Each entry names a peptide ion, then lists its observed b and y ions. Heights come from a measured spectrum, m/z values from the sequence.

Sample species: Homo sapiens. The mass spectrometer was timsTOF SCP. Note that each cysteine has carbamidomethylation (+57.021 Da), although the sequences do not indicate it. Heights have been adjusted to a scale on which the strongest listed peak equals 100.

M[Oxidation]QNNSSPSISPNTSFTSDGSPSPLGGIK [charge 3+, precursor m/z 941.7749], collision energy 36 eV
  374.240   75 <y4>
  384.734   77 <y8++>
  504.187   46 <b4>
  557.791   51 <y12++>
  584.377   70 <y6>
  591.219   45 <b5>
  608.314   34 <y13++>
  671.409   20 <y7>
  678.251   77 <b6>
  681.849   72 <y14++>
  725.365   43 <y15++>
  768.461   93 <y8>
  775.304   37 <b7>
  775.888   100 <y16++>
  855.493   39 <y9>
  862.336   28 <b8>
  881.436   61 <y18++>
  912.515   52 <y10>
  924.952   53 <y19++>
  975.420   67 <b9>
  981.494   39 <y20++>
  1027.542   16 <y11>
  1062.452   33 <b10>
  1114.574   55 <y12>
  1215.622   35 <y13>
  1362.690   56 <y14>

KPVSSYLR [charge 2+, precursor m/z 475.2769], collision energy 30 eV
  226.155   21 <b2>
  288.203   33 <y2>
  325.223   24 <b3>
  412.255   16 <b4>
  451.266   24 <y3>
  499.287   27 <b5>
  538.298   24 <y4>
  625.330   92 <y5>
  662.351   3 <b6>
  724.399   100 <y6>
  821.452   80 <y7>

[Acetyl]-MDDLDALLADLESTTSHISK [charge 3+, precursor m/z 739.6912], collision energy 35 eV
  289.085   100 <b2>
  404.112   84 <b3>
  632.223   40 <b5>
  644.823   36 <y12++>
  672.367   48 <y6>
  757.907   73 <y14++>
  773.415   50 <y7>
  793.425   61 <y15++>
  850.939   71 <y16++>
  860.447   56 <y8>
  964.994   35 <y18++>
  1022.508   44 <y19++>

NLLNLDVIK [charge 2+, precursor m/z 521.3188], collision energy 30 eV
  228.134   73 <b2>
  260.197   86 <y2>
  341.218   92 <b3>
  359.265   88 <y3>
  455.261   34 <b4>
  474.292   60 <y4>
  587.376   60 <y5>
  701.419   100 <y6>
  814.503   95 <y7>
  927.587   66 <y8>

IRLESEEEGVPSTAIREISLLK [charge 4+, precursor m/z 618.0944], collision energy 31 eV
  460.313   18 <y4>
  512.319   17 <b4>
  599.351   19 <b5>
  615.874   43 <y11++>
  664.401   100 <y12++>
  728.394   58 <b6>
  742.446   82 <y14++>
  857.436   24 <b7>
  871.488   32 <y16++>
  986.479   17 <b8>
  1043.500   33 <b9>

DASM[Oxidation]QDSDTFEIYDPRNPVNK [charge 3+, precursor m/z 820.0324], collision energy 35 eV
  412.741   92 <y7++>
  421.139   71 <b4>
  549.197   100 <b5>
  608.328   58 <y10++>
  664.224   61 <b6>
  672.849   15 <y11++>
  751.256   90 <b7>
  796.907   59 <y13++>
  824.474   70 <y7>
  854.420   68 <y14++>
  897.936   76 <y15++>
  955.450   74 <y16++>
  1019.479   66 <y17++>
  1136.513   94 <y19++>

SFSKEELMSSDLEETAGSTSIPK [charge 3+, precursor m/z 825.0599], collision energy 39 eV
  244.166   80 <y2>
  444.282   65 <y4>
  545.329   68 <y5>
  560.280   55 <y11++>
  579.277   42 <b5>
  616.822   62 <y12++>
  621.271   89 <b11++>
  632.361   98 <y6>
  689.383   30 <y7>
  708.320   37 <b6>
  742.335   51 <b13++>
  760.420   59 <y8>
  806.856   40 <b14++>
  821.404   44 <b7>
  826.888   46 <y16++>
  857.380   59 <b15++>
  861.468   15 <y9>
  921.409   30 <b17++>
  952.444   58 <b8>
  990.510   100 <y10>
  1039.476   62 <b9>
  1058.965   67 <b20++>
  1119.553   29 <y11>
  1232.637   25 <y12>
  1241.535   41 <b11>

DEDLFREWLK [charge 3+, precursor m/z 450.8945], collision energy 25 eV
  260.197   60 <y2>
  360.104   61 <b3>
  366.214   80 <y5++>
  439.748   59 <y6++>
  446.276   100 <y3>
  496.290   72 <y7++>
  553.803   67 <y8++>
  618.325   32 <y9++>
  731.420   50 <y5>
  878.488   44 <y6>

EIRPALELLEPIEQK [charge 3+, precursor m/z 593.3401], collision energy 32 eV
  243.134   8 <b2>
  307.679   100 <y5++>
  340.708   33 <b6++>
  399.235   26 <b3>
  404.214   25 <y3>
  405.229   41 <b7++>
  461.771   33 <b8++>
  496.288   15 <b4>
  517.298   20 <y4>
  567.325   25 <b5>
  582.835   31 <b10++>
  614.351   71 <y5>
  680.409   32 <b6>
  743.393   44 <y6>
  809.452   45 <b7>
  856.477   49 <y7>
  922.536   28 <b8>
  969.562   13 <y8>
  1035.620   14 <b9>
  1164.662   16 <b10>

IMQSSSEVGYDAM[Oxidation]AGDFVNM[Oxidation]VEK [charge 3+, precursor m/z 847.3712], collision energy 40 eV
  636.302   58 <y5>
  672.302   100 <y12++>
  735.371   40 <y6>
  763.329   51 <b7>
  882.439   25 <y7>
  997.466   100 <y8>
  1054.487   45 <y9>
  1125.525   53 <y10>

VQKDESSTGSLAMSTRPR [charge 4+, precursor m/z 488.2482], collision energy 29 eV
  228.134   31 <b2>
  265.164   61 <y4++>
  374.200   100 <y6++>
  409.719   84 <y7++>
  466.261   84 <y8++>
  471.256   40 <b4>
  509.777   87 <y9++>
  529.320   31 <y4>
  538.287   84 <y10++>
  588.811   67 <y11++>
  600.299   29 <b5>
  616.353   64 <y5>
  687.331   65 <b6>
  747.393   32 <y6>
  774.363   42 <b7>
  797.878   43 <y15++>
  818.430   44 <y7>